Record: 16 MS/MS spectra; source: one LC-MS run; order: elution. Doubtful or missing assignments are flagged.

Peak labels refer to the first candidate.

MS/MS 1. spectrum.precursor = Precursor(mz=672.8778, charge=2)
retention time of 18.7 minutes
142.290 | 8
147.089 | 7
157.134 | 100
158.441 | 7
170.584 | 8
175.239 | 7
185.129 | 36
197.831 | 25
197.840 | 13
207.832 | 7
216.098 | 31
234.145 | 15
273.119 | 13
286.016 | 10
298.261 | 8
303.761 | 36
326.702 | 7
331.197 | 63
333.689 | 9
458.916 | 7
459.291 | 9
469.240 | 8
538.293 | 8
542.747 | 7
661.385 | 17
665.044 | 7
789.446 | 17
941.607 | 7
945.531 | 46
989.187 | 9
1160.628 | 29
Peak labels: 234.145 -> y2 +SK | 331.197 -> y3 +P | 459.291 -> y4 +K | 661.385 -> y6 +TT | 789.446 -> y7 +Q | 945.531 -> y9 +GV | 1160.628 -> y11 +SQ | 185.129 -> b2 +AI | 538.293 -> b6-H2O | 157.134 -> a2 | 216.098 -> SQ internal | 273.119 -> SQG internal
Candidates:
1. AISQGVQTTKPSK [high]
Explained intensity: 66%; Measured neutral mass: 1343.741 Da; Peptide ends: one end was not made by the enzyme

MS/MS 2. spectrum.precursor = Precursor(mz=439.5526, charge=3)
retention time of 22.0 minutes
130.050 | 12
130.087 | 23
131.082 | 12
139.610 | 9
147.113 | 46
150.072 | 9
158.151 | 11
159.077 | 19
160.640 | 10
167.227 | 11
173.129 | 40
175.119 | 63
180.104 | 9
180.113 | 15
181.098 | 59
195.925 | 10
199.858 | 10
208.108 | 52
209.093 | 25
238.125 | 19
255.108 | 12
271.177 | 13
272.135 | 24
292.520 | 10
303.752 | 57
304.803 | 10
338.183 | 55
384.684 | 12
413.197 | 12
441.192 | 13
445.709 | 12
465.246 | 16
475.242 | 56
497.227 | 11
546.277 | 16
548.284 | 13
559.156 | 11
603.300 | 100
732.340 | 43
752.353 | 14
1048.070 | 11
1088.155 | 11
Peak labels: 175.119 -> y1 +R | 338.183 -> y2 +Y | 475.242 -> y3 +H | 238.125 -> y3++ | 546.277 -> y4 +A | 603.300 -> y5 +G | 732.340 -> y6 +E | 445.709 -> y8++ +GT | 208.108 -> b2-H2O | 209.093 -> b2-NH3 | 465.246 -> b5-H2O | 752.353 -> b8-H2O | 131.082 -> TG-CO internal | 159.077 -> TG internal
Candidates:
1. QPVTGTEGAHYR via the M+1 peak [high]
Explained intensity: 50%; Measured neutral mass: 1315.636 Da (M+1 peak)

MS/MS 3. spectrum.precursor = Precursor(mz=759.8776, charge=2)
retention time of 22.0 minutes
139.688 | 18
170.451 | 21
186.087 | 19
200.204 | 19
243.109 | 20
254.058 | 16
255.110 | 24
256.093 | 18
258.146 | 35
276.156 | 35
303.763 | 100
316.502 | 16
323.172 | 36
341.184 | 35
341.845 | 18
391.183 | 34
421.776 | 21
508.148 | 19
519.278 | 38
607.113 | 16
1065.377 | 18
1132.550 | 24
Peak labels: 276.156 -> y2 +EK | 391.183 -> y3 +D | 519.278 -> y4 +K | 1132.550 -> y9 | 186.087 -> b2 +QG | 258.146 -> y2-H2O | 255.110 -> b3-H2O | 256.093 -> b3-NH3
Candidates:
1. QGSIEENQIKDEK via the M+1 peak [fairly high]
Explained intensity: 38%; Measured neutral mass: 1517.741 Da (M+1 peak)

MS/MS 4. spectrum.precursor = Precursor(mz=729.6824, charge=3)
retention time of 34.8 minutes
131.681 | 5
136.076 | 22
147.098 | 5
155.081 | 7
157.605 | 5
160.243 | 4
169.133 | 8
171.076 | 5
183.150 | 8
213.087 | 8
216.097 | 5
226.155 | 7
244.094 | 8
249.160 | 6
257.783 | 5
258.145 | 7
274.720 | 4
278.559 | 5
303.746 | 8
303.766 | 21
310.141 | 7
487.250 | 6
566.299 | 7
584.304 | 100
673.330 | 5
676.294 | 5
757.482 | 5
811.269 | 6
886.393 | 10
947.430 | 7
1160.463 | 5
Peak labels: 487.250 -> y4 | 584.304 -> y5 +P | 244.094 -> b2 +NE | 886.393 -> b9 | 258.145 -> y2-NH3 | 566.299 -> y5-H2O | 947.430 -> b18-H2O++ | 216.097 -> a2 | 155.081 -> GP internal | 213.087 -> DP internal | 310.141 -> DPP internal | 136.076 -> Y immonium
Candidates:
1. NEKEAAGEGPVLYEDPPDQK via the M+1 peak [low]
Measured neutral mass: 2186.025 Da (M+1 peak)

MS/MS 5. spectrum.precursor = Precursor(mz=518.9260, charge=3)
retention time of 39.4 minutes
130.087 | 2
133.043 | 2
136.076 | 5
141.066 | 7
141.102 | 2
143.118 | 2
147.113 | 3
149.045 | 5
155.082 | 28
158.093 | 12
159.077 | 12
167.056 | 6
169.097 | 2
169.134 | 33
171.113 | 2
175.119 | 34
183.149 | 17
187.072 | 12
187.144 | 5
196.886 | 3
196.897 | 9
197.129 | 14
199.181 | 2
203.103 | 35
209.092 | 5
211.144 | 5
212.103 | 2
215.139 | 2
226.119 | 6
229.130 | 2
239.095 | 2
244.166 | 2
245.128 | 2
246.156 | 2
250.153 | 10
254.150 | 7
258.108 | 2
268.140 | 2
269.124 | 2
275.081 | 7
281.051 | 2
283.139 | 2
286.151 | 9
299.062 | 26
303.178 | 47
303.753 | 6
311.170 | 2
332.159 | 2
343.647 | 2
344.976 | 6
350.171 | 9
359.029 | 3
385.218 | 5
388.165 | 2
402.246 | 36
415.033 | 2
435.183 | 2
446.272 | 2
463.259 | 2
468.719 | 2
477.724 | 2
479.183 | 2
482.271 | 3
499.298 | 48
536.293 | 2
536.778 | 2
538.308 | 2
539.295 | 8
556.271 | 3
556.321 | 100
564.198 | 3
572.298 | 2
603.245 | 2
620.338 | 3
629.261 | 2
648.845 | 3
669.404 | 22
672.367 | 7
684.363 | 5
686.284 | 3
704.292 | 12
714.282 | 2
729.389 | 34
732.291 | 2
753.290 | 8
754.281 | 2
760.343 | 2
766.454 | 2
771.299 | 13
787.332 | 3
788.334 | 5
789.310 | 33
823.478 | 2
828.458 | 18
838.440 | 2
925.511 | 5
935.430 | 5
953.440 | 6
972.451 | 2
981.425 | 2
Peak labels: -
Candidates: unassigned
Measured neutral mass: 1553.756 Da

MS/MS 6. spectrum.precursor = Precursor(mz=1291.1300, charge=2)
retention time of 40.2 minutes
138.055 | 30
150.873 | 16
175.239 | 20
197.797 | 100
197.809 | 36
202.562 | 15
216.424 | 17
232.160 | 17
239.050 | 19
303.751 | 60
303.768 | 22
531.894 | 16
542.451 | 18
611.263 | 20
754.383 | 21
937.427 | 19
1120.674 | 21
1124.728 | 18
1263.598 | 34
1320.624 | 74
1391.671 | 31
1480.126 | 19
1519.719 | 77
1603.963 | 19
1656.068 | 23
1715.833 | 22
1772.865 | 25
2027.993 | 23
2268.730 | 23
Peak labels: 754.383 -> y8 | 1263.598 -> y14 | 1320.624 -> y15 +G | 1391.671 -> y16 +A | 1519.719 -> y18 +GA | 1715.833 -> y20 +PV | 1772.865 -> y21 +G | 2027.993 -> y24 +GPT
Candidates:
1. GENGPVGPTGPVGAAGPSGPNGPP[+15.9949]GPAGSR [very low]
Measured neutral mass: 2580.245 Da

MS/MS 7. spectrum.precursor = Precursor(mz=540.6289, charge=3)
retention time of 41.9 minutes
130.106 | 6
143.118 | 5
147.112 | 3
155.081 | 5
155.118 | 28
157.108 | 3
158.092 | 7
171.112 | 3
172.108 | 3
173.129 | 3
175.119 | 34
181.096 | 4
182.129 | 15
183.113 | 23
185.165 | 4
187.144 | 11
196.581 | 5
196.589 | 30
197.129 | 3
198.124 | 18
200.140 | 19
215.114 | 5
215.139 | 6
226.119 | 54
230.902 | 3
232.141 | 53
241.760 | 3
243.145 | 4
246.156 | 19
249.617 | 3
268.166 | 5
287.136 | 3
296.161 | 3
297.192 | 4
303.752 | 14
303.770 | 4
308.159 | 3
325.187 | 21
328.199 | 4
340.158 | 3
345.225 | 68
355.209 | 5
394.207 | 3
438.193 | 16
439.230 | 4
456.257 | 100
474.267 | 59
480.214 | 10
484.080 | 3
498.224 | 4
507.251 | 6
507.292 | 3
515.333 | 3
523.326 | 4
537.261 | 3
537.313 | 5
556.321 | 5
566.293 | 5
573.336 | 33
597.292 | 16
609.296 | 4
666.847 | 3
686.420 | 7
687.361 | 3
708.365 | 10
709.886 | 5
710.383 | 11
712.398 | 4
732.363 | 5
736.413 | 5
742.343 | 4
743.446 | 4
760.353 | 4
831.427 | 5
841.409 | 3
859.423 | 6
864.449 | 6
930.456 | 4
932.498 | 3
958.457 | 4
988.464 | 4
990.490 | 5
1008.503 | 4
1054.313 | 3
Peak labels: 175.119 -> y1 +R | 232.141 -> y2 +G | 345.225 -> y3 +I | 498.224 -> y4 +E[+23.9581] | 249.617 -> y4++ | 597.292 -> y5 +V | 710.383 -> y6 +L | 200.140 -> b2 +KA | 297.192 -> b3 +P | 712.398 -> b7 | 157.108 -> y1-H2O | 158.092 -> y1-NH3 | 215.114 -> y2-NH3 | 328.199 -> y3-NH3 | 480.214 -> y4-H2O | 182.129 -> b2-H2O | 183.113 -> b2-NH3 | 507.292 -> b5-NH3 | 325.187 -> PQV internal
Candidates:
1. KAPQVSTPTLVEIGR with an aluminium ion in place of three protons (+23.958 Da); the site is not settled [fairly high]
Measured neutral mass: 1618.865 Da

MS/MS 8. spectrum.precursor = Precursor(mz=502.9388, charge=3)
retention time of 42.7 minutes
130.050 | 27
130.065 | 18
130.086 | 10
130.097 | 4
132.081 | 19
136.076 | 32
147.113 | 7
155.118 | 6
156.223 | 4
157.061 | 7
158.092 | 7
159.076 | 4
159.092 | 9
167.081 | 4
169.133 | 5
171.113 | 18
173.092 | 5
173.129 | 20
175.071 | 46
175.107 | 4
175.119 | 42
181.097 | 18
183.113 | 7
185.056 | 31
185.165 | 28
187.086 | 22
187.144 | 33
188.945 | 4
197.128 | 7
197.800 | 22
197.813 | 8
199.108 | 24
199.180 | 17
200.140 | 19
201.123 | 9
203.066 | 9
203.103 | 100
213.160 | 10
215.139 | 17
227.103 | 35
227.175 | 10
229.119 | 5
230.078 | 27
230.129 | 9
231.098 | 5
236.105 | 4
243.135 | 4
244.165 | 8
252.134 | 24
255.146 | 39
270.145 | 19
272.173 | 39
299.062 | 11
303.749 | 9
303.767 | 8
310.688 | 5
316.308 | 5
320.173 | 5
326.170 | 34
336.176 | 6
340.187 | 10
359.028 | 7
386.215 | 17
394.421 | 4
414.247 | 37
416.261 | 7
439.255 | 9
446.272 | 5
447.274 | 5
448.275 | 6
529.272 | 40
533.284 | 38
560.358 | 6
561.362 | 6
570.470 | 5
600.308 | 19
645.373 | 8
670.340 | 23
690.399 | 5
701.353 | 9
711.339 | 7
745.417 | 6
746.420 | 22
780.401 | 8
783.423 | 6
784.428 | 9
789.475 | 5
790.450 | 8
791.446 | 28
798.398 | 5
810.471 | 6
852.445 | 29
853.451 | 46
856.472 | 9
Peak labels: 175.119 -> y1 +R | 272.173 -> y2 +P | 414.247 -> y4 +AA | 529.272 -> y5 +D | 600.308 -> y6 +A | 701.353 -> y7 +T | 340.187 -> b3 +IPE | 439.255 -> b4 +V | 158.092 -> y1-NH3 | 255.146 -> y2-NH3 | 780.401 -> y8-H2O
Candidates:
1. IPEVPTAPTADAAPR via the M+1 peak [high]
Explained intensity: 18%; Measured neutral mass: 1505.795 Da (M+1 peak)

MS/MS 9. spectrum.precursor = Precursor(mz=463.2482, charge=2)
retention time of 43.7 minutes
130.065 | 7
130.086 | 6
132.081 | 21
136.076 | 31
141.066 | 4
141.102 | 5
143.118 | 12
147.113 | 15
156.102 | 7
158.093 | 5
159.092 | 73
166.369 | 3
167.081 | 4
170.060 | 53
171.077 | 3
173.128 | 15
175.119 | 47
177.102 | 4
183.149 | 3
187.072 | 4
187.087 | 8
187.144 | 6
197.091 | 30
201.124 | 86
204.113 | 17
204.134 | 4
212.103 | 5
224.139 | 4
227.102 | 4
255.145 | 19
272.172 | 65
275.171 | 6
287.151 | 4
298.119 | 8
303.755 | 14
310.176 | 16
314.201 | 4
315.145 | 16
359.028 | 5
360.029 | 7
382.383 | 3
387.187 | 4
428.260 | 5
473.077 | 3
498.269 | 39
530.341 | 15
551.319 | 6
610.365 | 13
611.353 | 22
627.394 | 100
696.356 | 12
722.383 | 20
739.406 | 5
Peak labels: 175.119 -> y1 +R | 272.172 -> y2 +P | 498.269 -> y4 +PE | 611.353 -> y5 +L | 739.406 -> y6 +Q | 315.145 -> b2 +WQ | 158.093 -> y1-NH3 | 255.145 -> y2-NH3 | 722.383 -> y6-NH3 | 298.119 -> b2-NH3 | 287.151 -> a2 | 159.092 -> W immonium
Candidates:
1. WQLPEPR [high]
Explained intensity: 36%; Measured neutral mass: 924.482 Da; Peptide ends: one end was not made by the enzyme

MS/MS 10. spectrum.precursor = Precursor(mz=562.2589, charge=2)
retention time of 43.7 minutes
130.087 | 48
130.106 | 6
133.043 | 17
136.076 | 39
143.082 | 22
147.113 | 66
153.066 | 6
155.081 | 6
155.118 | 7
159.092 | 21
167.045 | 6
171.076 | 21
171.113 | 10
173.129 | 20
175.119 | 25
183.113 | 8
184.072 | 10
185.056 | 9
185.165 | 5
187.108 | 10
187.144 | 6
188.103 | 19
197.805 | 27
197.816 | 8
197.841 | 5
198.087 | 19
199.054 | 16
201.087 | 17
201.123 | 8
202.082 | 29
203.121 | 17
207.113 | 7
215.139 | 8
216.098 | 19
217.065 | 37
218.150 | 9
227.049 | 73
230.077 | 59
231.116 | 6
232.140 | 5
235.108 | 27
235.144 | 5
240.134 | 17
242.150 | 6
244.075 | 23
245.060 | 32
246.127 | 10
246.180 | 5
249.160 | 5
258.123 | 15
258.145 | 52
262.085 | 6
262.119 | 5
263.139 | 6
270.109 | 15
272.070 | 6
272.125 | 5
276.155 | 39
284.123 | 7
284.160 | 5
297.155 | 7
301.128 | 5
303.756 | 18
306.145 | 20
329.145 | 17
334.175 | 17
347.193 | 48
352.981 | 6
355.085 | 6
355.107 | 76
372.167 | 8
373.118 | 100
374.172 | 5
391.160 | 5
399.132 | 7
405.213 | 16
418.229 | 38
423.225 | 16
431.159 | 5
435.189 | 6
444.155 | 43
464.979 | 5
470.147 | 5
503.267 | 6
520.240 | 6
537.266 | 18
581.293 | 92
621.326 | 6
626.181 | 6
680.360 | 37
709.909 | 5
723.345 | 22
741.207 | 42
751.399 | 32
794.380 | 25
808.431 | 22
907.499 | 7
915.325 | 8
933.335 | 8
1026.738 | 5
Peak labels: 147.113 -> y1 +K | 276.155 -> y2 +E | 347.193 -> y3 +A | 418.229 -> y4 +A | 581.293 -> y5 +Y | 680.360 -> y6 +V | 751.399 -> y7 +A | 245.060 -> b2 +C[+39.9949]T | 373.118 -> b3 +Q | 444.155 -> b4 +A | 130.087 -> y1-NH3 | 258.145 -> y2-H2O | 227.049 -> b2-H2O | 355.107 -> b3-H2O | 217.065 -> a2 | 143.082 -> AA internal | 171.113 -> AV internal | 201.087 -> AE internal | 207.113 -> YA-CO internal | 235.108 -> YA internal | 235.144 -> VY-CO internal | 263.139 -> VY internal | 272.125 -> AAE internal | 306.145 -> YAA internal | 334.175 -> AVY internal | 405.213 -> AVYA internal | 435.189 -> YAAE internal | 136.076 -> Y immonium
Candidates:
1. C[+39.9949]TQAVYAAEK [medium]
Measured neutral mass: 1122.503 Da

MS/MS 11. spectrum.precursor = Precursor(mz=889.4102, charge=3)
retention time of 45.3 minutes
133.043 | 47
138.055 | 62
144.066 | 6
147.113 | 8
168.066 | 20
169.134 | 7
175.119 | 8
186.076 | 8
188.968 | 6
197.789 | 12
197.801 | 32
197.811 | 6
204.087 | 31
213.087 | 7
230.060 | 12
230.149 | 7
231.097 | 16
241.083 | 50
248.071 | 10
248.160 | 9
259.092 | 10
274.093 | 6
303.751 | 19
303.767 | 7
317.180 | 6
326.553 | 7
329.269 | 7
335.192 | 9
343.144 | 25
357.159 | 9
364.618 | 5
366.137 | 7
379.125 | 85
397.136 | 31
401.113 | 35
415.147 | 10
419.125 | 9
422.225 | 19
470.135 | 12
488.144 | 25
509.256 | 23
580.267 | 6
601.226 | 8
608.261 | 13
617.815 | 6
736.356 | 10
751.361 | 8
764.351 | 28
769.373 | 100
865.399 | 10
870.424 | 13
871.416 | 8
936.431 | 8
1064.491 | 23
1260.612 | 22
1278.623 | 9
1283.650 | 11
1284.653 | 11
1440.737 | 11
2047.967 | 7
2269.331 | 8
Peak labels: 147.113 -> y1 +K | 248.160 -> y2 +T | 335.192 -> y3 +S | 422.225 -> y4 +S | 509.256 -> y5 +S | 769.373 -> y7 +PY | 870.424 -> y8 +T | 1284.653 -> y12 | 1440.737 -> y14 +GV | 2047.967 -> y20 | 259.092 -> b2 +EE | 419.125 -> b3 +C[+57.0215] | 230.149 -> y2-H2O | 317.180 -> y3-H2O | 751.361 -> y7-H2O | 241.083 -> b2-H2O | 401.113 -> b3-H2O | 488.144 -> b4-H2O | 601.226 -> b5-H2O | 231.097 -> a2 | 357.159 -> PVC[+57.0215] internal | 608.261 -> PVC[+57.0215]GGH internal | 133.043 -> C(cam) immonium
Candidates:
1. EEC[+57.0215]SIPVC[+57.0215]GGHGVTAQ[+0.9840]LTPYSSSTK [low]
2. EEC[+57.0215]SIPVC[+57.0215]GGHGVTAQLTPYSSSTK via the M+1 peak [very low]
Measured neutral mass: 2665.209 Da

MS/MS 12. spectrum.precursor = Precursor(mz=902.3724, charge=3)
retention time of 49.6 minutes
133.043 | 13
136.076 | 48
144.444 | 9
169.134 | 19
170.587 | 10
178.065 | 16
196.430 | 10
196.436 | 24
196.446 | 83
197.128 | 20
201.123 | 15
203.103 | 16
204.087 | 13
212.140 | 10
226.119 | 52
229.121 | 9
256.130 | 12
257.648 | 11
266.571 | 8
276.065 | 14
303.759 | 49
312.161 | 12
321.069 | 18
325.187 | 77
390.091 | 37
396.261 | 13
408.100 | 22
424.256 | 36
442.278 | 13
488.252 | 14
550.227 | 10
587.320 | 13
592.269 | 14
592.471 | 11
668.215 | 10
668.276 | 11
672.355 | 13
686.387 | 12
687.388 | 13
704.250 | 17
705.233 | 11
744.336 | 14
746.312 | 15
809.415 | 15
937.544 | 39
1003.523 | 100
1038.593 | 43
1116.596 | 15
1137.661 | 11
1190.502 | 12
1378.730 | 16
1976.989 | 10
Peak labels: 203.103 -> y2 +SP | 592.269 -> y5 +M[+15.9949]KN | 321.069 -> b2 +C[+57.0215]C[+57.0215] | 408.100 -> b3 +S | 390.091 -> b3-H2O | 704.250 -> b6-H2O | 705.233 -> b6-NH3 | 133.043 -> a1 | 136.076 -> Y immonium
Candidates:
1. C[+57.0215]C[+57.0215]SINSPPLYC[+57.0215]DSEIDAEM[+15.9949]KNSP via the M+2 peak [very low]
2. C[+57.0215]C[+57.0215]SINSPPLYC[+57.0215]DSEIDAEM[+15.9949]KN[+0.9840]SP via the M+1 peak [very low]
Measured neutral mass: 2704.095 Da (M+2 peak)

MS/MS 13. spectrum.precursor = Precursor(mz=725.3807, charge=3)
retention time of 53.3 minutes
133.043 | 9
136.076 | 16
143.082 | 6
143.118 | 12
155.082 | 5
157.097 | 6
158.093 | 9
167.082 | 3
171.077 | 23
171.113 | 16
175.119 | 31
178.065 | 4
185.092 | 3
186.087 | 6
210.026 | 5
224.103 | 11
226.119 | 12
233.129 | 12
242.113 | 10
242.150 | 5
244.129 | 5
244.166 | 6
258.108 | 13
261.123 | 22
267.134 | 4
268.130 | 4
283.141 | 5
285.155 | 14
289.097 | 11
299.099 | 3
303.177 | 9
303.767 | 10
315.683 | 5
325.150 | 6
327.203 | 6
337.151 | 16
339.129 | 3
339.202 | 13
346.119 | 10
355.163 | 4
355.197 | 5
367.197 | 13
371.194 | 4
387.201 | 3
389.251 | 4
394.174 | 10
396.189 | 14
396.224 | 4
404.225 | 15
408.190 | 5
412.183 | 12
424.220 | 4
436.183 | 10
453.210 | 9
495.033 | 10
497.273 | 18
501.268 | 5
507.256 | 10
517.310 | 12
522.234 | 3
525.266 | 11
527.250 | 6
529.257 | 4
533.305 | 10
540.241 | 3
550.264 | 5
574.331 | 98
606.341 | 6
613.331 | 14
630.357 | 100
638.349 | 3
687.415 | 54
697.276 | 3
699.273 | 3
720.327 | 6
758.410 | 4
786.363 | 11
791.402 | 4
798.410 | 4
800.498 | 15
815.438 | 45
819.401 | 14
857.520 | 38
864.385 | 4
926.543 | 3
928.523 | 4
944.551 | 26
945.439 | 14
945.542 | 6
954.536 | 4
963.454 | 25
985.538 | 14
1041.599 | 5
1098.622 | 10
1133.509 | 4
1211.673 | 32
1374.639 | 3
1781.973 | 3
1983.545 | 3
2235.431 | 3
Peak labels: 175.119 -> y1 +R | 303.177 -> y3 +GA | 404.225 -> y4 +T | 517.310 -> y5 +I | 574.331 -> y6 +G | 687.415 -> y7 +I | 800.498 -> y8 +L | 857.520 -> y9 +G | 944.551 -> y10 +S | 1041.599 -> y11 +P | 1098.622 -> y12 +G | 1211.673 -> y13 +P[+15.9949] | 606.341 -> y13++ | 258.108 -> b3 +GSP[+15.9949] | 412.183 -> b5 +GP | 540.241 -> b6 +Q | 864.385 -> b10 | 963.454 -> b11 +V | 1374.639 -> b16 | 158.093 -> y1-NH3 | 387.201 -> y4-NH3 | 926.543 -> y10-H2O | 394.174 -> b5-H2O | 522.234 -> b6-H2O | 945.439 -> b11-H2O | 224.103 -> GPS-H2O internal | 242.113 -> GPS internal | 268.130 -> P[+15.9949]GP internal | 283.141 -> GPQ internal | 325.150 -> GPP[+15.9949]G internal | 355.163 -> SP[+15.9949]GP internal | 355.197 -> PSGL internal | 367.197 -> PP[+15.9949]GV internal | 396.189 -> P[+15.9949]GPQ internal | 453.210 -> P[+15.9949]GPQG internal | 525.266 -> P[+15.9949]GPSGL internal | 550.264 -> P[+15.9949]GPQGP internal
Candidates:
1. GSP[+15.9949]GPQGPP[+15.9949]GVP[+15.9949]GPSGLIGITGAR [low]
2. GSPGP[+15.9949]QGPP[+15.9949]GVP[+15.9949]GPSGLIGITGAR [very low]
Measured neutral mass: 2173.120 Da

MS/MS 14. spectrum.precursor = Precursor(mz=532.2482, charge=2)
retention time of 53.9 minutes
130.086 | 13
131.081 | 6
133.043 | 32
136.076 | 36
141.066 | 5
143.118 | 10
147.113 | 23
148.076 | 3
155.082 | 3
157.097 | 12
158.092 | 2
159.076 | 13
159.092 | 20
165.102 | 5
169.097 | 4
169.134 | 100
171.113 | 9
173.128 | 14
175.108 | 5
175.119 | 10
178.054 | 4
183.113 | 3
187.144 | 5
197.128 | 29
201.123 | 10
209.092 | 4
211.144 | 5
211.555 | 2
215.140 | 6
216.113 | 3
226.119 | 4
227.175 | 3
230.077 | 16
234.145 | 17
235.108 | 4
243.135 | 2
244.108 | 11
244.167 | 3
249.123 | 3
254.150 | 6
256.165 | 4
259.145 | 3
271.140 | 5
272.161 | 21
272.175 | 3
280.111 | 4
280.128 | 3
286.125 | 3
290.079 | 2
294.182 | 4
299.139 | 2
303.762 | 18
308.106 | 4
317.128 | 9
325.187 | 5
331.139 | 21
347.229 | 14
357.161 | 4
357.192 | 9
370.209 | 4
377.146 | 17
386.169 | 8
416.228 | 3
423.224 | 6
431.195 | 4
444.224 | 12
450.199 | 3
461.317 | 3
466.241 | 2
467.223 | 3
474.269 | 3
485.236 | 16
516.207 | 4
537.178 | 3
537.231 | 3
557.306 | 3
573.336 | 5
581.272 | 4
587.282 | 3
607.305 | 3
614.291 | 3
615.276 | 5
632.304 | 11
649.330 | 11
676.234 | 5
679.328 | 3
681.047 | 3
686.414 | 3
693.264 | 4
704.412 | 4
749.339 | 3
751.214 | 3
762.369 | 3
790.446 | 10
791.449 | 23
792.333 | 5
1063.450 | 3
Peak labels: 175.108 -> y2 +VG | 272.161 -> y3 +P | 157.097 -> b2 +VG | 256.165 -> b3 +V | 370.209 -> b4 +N | 485.236 -> b5 +D | 632.304 -> b6 +F | 792.333 -> b7 +C[+57.0215] | 254.150 -> y3-H2O | 467.223 -> b5-H2O | 614.291 -> b6-H2O | 615.276 -> b6-NH3 | 133.043 -> C(cam) immonium
Candidates:
1. VGVNDFC[+57.0215]PVG [fairly high]
Explained intensity: 16%; Measured neutral mass: 1062.482 Da; Peptide ends: one end was not made by the enzyme

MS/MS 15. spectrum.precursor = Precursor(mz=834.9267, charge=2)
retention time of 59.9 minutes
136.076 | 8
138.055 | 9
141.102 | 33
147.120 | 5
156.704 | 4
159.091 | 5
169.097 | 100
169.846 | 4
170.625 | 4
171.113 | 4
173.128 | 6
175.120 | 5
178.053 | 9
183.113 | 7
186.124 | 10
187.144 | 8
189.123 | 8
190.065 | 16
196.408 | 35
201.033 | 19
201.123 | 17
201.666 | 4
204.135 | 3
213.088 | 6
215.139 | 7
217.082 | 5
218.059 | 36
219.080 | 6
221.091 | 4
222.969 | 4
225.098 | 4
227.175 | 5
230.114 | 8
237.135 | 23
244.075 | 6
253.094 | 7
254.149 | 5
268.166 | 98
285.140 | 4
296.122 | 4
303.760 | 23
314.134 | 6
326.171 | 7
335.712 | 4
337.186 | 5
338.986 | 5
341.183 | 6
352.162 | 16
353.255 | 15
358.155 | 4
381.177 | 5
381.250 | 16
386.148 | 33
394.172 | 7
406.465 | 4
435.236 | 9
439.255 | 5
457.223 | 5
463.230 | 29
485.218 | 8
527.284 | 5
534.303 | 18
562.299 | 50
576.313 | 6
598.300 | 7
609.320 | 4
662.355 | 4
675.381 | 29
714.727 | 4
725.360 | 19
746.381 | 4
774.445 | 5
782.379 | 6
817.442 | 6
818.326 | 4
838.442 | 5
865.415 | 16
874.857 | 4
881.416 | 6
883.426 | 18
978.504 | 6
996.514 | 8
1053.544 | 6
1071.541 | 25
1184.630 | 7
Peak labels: 189.123 -> y2 +LG | 609.320 -> y6 | 746.381 -> y7 +H | 1071.541 -> y10 +PID | 1184.630 -> y11 +L | 218.059 -> b2 +GC[+57.0215] | 386.148 -> b4 +PA | 485.218 -> b5 +V | 598.300 -> b6 +L | 171.113 -> y2-H2O | 1053.544 -> y10-H2O | 190.065 -> a2 | 358.155 -> a4 | 457.223 -> a5 | 136.076 -> Y immonium
Candidates:
1. GC[+57.0215]PAVLPIDHVYGTLG [fairly high]
Explained intensity: 17%; Measured neutral mass: 1667.839 Da; Peptide ends: one end was not made by the enzyme

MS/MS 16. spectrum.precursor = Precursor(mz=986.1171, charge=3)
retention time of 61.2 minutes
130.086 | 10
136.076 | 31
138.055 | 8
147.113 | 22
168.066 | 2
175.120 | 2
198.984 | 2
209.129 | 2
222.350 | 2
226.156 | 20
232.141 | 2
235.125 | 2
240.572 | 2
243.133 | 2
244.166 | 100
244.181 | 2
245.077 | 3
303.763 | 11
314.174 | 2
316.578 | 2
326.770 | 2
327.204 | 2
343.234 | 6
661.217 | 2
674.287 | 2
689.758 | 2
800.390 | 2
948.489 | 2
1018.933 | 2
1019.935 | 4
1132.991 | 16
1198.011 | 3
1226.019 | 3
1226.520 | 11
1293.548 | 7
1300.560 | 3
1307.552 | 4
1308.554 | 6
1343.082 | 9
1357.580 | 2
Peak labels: 147.113 -> y1 +K | 244.166 -> y2 +P | 343.234 -> y3 +V | 1018.933 -> b17++ | 1132.991 -> b19++ +LD | 1226.019 -> b21++ +EG | 1307.552 -> b22++ +Y | 130.086 -> y1-NH3 | 226.156 -> y2-H2O | 243.133 -> LE internal | 245.077 -> DE internal | 314.174 -> LAE internal | 136.076 -> Y immonium
Candidates:
1. C[+39.9949]C[+57.0215]TDSLAERRPC[+57.0215]FSALELDEGYVPK [very low]
Measured neutral mass: 2955.329 Da

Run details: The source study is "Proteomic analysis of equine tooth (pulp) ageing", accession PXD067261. Species of origin: Equus caballus. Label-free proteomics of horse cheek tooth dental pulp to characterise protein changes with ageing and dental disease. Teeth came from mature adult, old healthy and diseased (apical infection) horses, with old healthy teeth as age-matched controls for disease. Conditions of this sample: material: dental pulp of cheek tooth; extract: guanidine hydrochloride extract. Proteins were proteolysed with trypsin. Note that the instrument was Q Exactive HF.